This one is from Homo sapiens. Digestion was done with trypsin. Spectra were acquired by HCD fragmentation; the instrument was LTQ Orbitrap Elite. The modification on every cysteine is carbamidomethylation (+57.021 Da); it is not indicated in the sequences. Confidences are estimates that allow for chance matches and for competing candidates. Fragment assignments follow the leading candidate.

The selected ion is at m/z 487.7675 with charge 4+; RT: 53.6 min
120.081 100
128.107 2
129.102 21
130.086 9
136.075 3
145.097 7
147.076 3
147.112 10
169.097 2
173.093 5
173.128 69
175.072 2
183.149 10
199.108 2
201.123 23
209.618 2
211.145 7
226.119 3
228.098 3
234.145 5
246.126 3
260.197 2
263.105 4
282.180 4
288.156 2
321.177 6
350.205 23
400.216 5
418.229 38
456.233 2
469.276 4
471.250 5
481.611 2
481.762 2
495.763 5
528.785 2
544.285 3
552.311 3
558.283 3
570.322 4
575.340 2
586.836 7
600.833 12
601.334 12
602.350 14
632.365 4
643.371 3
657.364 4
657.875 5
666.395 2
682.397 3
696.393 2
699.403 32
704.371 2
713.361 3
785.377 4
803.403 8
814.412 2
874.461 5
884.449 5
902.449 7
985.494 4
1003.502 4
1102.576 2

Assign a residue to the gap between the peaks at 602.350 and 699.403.
Subtraction gives 97.053, which matches the residue mass of proline (P) (97.053).

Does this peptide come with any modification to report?
No, nothing to report.

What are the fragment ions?
y1: 147.11
y2: 234.15
y3: 321.18
y4: 418.23
y4^2: 209.62
y6: 602.35
y7: 699.40
y7^2: 350.21
y13^2: 657.88
y18^2: 874.46
b2: 201.12
b3: 288.16
b11: 1003.50
b12: 1102.58
y1-H2O: 129.10
y1-NH3: 130.09
y4-H2O: 400.22
b11-H2O: 985.49
a2: 173.13
internal-SS-CO: 147.08
internal-AP: 169.10
internal-SS: 175.07
internal-PL-CO: 183.15
internal-PL: 211.15
internal-PLA: 282.18
Imm-F: 120.08

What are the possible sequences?
1) TVSSASTKGPSVFPLAPSSK [0.99]